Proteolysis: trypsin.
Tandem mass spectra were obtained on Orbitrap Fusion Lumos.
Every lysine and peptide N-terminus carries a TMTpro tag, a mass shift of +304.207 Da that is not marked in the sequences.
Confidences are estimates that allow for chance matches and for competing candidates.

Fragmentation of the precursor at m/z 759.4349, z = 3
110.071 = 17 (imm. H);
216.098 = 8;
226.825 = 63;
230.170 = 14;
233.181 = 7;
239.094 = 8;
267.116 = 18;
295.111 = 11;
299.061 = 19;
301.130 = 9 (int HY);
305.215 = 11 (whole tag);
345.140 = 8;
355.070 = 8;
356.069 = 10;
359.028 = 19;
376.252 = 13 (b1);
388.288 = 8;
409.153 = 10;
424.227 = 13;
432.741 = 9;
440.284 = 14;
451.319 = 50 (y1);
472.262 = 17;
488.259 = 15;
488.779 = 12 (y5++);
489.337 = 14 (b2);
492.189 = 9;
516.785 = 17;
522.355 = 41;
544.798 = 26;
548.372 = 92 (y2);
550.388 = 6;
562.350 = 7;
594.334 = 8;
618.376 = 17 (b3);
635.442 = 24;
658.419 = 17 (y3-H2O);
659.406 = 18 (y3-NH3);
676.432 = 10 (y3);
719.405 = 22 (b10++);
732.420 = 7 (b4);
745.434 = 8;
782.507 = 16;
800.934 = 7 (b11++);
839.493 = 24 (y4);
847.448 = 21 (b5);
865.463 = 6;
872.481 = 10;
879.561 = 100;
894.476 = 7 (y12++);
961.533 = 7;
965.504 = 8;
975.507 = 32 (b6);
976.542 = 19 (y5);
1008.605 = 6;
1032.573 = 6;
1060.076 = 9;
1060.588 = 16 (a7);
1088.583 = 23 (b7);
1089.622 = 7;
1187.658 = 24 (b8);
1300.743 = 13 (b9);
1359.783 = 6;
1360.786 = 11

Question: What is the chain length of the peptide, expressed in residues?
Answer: Residues: 14.

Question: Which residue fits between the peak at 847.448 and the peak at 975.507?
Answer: Difference 128.059, in line with glutamine (Q) (residue mass 128.059).

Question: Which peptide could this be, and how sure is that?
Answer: ALENDQLVIHYQPK [99%]